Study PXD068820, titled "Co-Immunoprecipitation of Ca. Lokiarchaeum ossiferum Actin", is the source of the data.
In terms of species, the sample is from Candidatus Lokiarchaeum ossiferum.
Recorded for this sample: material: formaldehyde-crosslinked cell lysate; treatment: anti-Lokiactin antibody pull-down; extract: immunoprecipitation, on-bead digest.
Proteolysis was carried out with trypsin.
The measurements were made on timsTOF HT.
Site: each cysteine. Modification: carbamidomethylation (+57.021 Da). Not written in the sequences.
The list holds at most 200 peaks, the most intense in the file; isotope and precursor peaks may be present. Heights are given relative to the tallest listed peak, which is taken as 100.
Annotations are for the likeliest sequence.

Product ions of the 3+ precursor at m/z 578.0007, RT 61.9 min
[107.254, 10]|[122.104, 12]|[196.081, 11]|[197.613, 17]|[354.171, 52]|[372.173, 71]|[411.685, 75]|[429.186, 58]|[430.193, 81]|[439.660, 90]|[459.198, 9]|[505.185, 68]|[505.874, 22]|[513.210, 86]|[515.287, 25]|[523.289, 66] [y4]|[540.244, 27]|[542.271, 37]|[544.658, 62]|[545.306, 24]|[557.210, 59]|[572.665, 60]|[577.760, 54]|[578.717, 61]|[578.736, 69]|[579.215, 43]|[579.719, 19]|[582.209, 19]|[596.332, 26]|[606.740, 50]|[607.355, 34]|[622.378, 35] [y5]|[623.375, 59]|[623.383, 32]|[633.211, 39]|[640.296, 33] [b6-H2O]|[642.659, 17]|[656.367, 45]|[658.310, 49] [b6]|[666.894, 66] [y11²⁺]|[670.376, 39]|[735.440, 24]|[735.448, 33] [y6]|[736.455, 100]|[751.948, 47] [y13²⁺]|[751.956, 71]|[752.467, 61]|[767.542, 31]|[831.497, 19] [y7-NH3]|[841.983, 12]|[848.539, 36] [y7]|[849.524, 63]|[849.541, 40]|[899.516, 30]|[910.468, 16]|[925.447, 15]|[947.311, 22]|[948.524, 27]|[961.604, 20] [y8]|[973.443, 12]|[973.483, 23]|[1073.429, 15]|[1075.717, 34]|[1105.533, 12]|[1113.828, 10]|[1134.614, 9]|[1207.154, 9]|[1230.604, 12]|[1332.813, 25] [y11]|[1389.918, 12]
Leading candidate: TQGIEEILLIVGYRK
How sure: 0.99
Other contenders: none
PTMs: none; Calculated mass: 1730.9931 Da; Error: -7.4 ppm; Share of listed intensity explained: 16%; Backbone bonds with an ion: 8 of 14; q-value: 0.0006; Protein: Bifunctional protein GlmU (NEF87_000117, A0ABY6HJY3); Position in protein: 46-60; Precursor neutral mass: 1730.980 Da; Order not shown by the fragments: T1-Q2, G3-I4, G12-K15